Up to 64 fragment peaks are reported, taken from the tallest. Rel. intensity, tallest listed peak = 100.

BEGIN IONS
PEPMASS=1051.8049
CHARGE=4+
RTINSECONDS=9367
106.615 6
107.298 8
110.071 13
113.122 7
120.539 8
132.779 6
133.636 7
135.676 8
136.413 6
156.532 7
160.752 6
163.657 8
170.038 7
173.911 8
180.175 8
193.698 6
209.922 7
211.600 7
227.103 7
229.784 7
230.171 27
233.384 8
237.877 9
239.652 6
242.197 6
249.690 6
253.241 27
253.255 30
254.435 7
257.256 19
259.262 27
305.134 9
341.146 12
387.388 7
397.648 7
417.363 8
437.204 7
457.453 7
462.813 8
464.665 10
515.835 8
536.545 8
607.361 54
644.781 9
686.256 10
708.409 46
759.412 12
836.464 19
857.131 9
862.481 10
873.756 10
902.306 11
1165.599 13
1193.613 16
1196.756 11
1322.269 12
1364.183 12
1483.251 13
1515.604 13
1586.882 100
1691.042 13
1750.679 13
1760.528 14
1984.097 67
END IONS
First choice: [TMT6plex]-SVGC[Carbamidomethyl]K[TMT6plex]PIASIDHFLPENMGSAELVEEVQTGSSK[TMT6plex], probability 0.60
Ions assigned:
1586.882,b11
1984.097,b14
607.361,y4
708.409,y5
230.171,cleaved tag
836.464,y6
1193.613,y9
110.071,imm H
341.146,PEN internal
862.481,b12++

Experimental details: The origin of the sample is Mytilus galloprovincialis. Recorded for this sample: material: oocytes; multiplexed conditions: seawater control, DMSO 1.5 M, ethylene glycol 1.5 M, each cryoprotectant with flash freezing or monitored slow freezing; fraction: 6. The proteins underwent trypsin digestion. Instrument | LTQ Orbitrap Elite.